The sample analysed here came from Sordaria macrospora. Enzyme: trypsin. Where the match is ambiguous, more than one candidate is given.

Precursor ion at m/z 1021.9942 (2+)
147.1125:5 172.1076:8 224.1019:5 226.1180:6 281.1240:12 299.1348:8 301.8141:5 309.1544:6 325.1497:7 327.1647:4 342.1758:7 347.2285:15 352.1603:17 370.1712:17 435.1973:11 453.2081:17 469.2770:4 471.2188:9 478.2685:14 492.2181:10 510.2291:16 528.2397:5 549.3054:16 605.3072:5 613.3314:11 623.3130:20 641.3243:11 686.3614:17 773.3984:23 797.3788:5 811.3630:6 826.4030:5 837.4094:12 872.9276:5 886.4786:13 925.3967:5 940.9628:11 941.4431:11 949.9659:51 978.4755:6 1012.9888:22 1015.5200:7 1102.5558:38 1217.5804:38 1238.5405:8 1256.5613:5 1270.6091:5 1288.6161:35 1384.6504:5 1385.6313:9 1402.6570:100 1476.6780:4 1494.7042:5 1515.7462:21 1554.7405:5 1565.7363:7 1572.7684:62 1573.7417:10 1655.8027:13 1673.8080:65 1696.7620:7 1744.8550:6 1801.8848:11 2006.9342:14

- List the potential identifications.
  SGPGATGINADSELSHAMSIK, 0.99

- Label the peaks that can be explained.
  1402.6570: y13 | 1673.8080: y16 | 1572.7684: y15 | 949.9659: y19^2+ | 1102.5558: y10 | 1217.5804: y11 | 1288.6161: y12 | 773.3984: y7 | 1012.9888: parent-H2O^2+ | 1515.7462: y14 | 623.3130: b8-H2O | 352.1603: b5-H2O | 686.3614: y6 | 370.1712: b5 | 453.2081: b6-H2O | 549.3054: y5 | 510.2291: b7-H2O | 347.2285: y3 | 478.2685: y4 | 1655.8027: y16-H2O | 886.4786: y8 | 281.1240: b4-H2O | 837.4094: y16^2+ | 641.3243: b8 | 1801.8848: y18 | 940.9628: y19-H2O^2+ | 613.3314: a8 | 1385.6313: y13-NH3 | 471.2188: b6 | 299.1348: b4 | 1015.5200: y9 | 342.1758: a5 | 1696.7620: b18 | 226.1180: internal-PGA | 1744.8550: y17 | 978.4755: y20^2+ | 872.9276: y17^2+ | 1384.6504: y13-H2O | 528.2397: b7 | 224.1019: b3-H2O | 826.4030: b10 | 147.1125: y1 | 327.1647: internal-PGAT | 1476.6780: b16-H2O

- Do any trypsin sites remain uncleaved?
  Missed sites: 0.

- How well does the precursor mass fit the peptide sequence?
  Theoretical m/z 1021.9942; mass error 0.0 ppm.

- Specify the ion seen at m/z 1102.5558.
  mz=1102.5558; ion=y10; description=the last 10 residues (SELSHAMSIK), charge 1+

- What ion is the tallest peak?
  The peak at m/z 1402.6570 is y13: the last 13 residues (NADSELSHAMSIK), charge 1+.